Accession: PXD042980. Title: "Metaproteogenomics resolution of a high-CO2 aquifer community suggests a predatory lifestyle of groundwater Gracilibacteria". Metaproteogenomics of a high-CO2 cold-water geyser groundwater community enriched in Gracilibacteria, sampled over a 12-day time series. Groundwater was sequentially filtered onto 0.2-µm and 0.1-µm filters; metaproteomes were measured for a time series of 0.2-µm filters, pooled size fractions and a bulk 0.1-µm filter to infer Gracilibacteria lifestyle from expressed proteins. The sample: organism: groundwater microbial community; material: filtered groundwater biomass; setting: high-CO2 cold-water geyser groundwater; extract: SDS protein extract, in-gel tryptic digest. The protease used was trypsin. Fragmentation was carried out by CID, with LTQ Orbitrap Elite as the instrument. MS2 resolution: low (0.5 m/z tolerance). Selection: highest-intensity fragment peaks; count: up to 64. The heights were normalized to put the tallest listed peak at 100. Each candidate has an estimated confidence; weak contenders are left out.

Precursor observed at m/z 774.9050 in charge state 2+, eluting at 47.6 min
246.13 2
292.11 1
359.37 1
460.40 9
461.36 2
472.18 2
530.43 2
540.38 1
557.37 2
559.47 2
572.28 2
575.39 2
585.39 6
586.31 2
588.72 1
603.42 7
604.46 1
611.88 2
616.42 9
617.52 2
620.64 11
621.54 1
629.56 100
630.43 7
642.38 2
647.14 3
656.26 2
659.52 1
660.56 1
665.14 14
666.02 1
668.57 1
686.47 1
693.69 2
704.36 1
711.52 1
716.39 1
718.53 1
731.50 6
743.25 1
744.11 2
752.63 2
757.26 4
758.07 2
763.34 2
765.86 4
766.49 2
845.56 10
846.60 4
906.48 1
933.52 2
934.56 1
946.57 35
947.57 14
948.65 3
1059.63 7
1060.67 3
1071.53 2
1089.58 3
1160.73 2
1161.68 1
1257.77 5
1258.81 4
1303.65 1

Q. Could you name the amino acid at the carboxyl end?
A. Arginine (R)

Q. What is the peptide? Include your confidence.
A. YGAPTITNDGVTIAR
Posterior probability: 99%
Other contenders: nothing close

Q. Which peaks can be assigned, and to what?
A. 246.13: y2 +AR, 359.37: y3 +I, 460.40: y4 +T, 559.47: y5 +V, 616.42: y6 +G, 731.50: y7 +D, 845.56: y8 +N, 946.57: y9 +T, 1059.63: y10 +I, 1257.77: y12 +PT, 629.56: y12 2+, 665.14: y13 2+ +A, 603.42: b6, 933.52: b9 +TND, 1089.58: b11 +GV, 620.64: y12-H2O 2+, 472.18: b5-H2O, 585.39: b6-H2O, 1071.53: b11-H2O, 461.36: y4 isotope, 586.31: b6-H2O isotope, 604.46: b6 isotope, 617.52: y6 isotope, 846.60: y8 isotope, 934.56: b9 isotope, 947.57: y9 isotope, 1060.67: y10 isotope, 1258.81: y12 isotope

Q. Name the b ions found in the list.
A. b6, b9 and b11.

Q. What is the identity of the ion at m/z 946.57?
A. Ion y9 is the peak at m/z 946.57: the last 9 residues (TNDGVTIAR), charge 1+.

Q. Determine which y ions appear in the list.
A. y2, y3, y4, y5, y6, y7, y8, y9, y10, y12 and y13.

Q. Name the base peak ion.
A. The peak at m/z 629.56 is the ion y12 2+, which here means the last 12 residues (PTITNDGVTIAR), charge 2+.